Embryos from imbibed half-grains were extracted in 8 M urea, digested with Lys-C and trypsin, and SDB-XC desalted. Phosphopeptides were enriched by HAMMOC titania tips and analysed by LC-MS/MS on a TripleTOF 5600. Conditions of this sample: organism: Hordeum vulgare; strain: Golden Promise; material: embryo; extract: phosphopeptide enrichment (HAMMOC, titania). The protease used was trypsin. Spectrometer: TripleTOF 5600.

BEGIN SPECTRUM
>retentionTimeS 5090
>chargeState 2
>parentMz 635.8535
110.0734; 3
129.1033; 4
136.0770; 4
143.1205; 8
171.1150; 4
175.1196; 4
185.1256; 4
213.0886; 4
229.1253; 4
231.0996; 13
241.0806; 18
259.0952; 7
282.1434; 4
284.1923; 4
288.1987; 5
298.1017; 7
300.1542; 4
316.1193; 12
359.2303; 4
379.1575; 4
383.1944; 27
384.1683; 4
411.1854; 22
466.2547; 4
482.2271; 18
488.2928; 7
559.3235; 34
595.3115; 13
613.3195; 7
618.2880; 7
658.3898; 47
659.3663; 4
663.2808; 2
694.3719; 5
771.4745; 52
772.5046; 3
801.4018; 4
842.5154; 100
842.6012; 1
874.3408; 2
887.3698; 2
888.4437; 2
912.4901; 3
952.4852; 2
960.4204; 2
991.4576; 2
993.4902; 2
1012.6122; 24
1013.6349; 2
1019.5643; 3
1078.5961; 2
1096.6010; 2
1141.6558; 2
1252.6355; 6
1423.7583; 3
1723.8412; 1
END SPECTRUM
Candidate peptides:
* EEGIALVAEAIR	0.99
Elemental formula: C55H95N15O19
Theoretical neutral mass: 1269.6929 Da
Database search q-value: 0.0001
Residues the ladder does not order: A8-A10
Labelled peaks:
internal GI	171.1150
y1	175.1196
a2	231.0996
b2-18	241.0806
b2	259.0952
internal EGI-18	282.1434
y2	288.1987
b3-18	298.1017
internal EGI	300.1542
b3	316.1193
b4-18	411.1854
b5-18	482.2271
y5	559.3235
b6-18	595.3115
b6	613.3195
y6	658.3898
b7-18	694.3719
y7	771.4745
y8	842.5154
y10	1012.6122
b11-18	1078.5961
b11	1096.6010
y11	1141.6558